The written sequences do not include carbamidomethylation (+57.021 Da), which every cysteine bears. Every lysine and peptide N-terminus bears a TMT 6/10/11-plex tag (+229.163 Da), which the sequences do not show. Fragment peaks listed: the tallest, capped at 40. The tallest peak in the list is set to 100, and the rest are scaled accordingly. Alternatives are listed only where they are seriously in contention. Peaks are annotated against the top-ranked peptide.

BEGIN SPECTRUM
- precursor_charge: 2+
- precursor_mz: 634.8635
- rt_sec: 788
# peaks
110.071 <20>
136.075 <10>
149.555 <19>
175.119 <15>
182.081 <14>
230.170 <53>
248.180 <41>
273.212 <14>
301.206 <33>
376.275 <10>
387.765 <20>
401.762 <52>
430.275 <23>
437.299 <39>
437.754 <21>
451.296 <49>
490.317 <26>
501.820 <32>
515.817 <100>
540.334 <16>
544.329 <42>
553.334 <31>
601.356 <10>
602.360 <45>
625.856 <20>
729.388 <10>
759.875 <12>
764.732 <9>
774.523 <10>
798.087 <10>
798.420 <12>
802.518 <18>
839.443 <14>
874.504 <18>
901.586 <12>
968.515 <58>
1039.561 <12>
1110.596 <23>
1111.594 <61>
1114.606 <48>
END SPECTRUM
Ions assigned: y1+ (175.119), tag ion (230.170), a1+ (273.212), b1+ (301.206), y4+ (430.275), b4+ (540.334), precursor-H2O++ (625.856), y7+ (729.388), b7+ (839.443), y10+ (968.515)
Proposed peptides:
  APAAPSDALAR 90%
Modified residues: only the fixed ones | Chemical formula: C52[13C]4H94N15[15N]O17 | Error: +2.9 ppm | Cleavages seen: 4 of 10 | From protein: Uncharacterized protein (CTHT_0053480, G0SDY8) | Residues the ladder does not order: P2-A4, P5-D7, A8-A10

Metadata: Material from Thermochaetoides thermophila was analysed. Sample details: strain: CGMCC 3.17990; material: mycelium; medium: CCM medium; time: 3 days growth; temperature: 30, 50 and 55 °C mixed in one TMT set; fraction: 18. Cleaved with trypsin. Fragmentation was carried out by HCD, with Q Exactive Plus as the instrument.